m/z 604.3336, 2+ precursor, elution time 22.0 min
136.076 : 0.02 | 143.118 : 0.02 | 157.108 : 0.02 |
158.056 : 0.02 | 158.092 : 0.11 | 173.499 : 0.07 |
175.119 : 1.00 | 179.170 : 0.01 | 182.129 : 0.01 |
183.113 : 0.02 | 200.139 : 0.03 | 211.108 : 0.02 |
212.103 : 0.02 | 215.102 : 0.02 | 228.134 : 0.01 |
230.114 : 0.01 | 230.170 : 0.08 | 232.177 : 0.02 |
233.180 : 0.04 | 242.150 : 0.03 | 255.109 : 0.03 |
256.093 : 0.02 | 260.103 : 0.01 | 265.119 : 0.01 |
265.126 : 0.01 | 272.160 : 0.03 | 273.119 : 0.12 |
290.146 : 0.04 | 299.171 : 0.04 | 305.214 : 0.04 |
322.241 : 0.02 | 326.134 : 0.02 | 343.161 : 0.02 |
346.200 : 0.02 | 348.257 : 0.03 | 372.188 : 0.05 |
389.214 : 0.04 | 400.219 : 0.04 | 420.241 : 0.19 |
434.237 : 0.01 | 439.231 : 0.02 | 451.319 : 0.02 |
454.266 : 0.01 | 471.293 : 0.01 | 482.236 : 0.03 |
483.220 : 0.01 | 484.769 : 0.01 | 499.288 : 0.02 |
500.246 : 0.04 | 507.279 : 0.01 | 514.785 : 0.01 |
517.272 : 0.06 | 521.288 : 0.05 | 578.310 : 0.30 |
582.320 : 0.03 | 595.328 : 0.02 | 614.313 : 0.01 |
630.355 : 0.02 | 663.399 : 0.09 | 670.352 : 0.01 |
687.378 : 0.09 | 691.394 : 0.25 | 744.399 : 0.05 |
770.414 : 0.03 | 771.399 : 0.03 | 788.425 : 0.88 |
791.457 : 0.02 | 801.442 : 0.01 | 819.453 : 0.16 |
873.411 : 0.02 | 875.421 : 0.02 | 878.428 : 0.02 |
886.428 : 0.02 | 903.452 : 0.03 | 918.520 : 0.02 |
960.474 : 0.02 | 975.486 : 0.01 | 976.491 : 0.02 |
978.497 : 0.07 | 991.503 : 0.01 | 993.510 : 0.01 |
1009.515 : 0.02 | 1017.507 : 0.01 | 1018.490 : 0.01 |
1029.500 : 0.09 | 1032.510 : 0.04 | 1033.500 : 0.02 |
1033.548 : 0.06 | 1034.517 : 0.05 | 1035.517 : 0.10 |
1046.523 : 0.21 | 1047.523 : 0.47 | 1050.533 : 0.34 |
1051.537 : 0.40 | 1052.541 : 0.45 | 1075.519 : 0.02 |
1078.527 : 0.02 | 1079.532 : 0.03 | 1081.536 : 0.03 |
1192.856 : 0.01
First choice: [TMTpro]-DTGIQVDR [confident]
Mods: a TMTpro tag on the N-terminus | Elemental formula: C44[13C]7H87N13[15N]2O18 | Calculated monoisotopic mass: 1206.6529 Da | Explained intensity: 54% | Backbone bonds with an ion: 7 of 7 | Protein match: Nitric oxide synthase 1 (Nos1, P29476) | Protein's organism: Rattus norvegicus | Measured neutral mass: 1206.653 Da | Order taken from the database: none
Labelled peaks: y1-H2O (157.108); y1-NH3 (158.092); y1 (175.119); internal QV-CO (200.139); internal VD (215.102); internal QV (228.134); internal IQ (242.150); internal TGI (272.160); y2-NH3 (273.119); y2 (290.146); internal GIQ (299.171); intact tag (305.214); internal QVD (343.161); y3-NH3 (372.188); y3 (389.214); internal TGIQ (400.219); b1 (420.241); y4-NH3 (500.246); y4 (517.272); b2 (521.288); b3 (578.310); parent-H2O++ (595.328); y5 (630.355); a4 (663.399); y6-NH3 (670.352); y6 (687.378); b4 (691.394); y7-H2O (770.414); y7-NH3 (771.399); y7 (788.425); a5 (791.457); b5-H2O (801.442); b5 (819.453); b6 (918.520); b7 (1033.548)

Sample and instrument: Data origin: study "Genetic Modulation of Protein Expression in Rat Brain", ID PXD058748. Sample source (organism): Rattus norvegicus. Enzyme: trypsin. The spectra come from Orbitrap Fusion, and fragmentation was by HCD.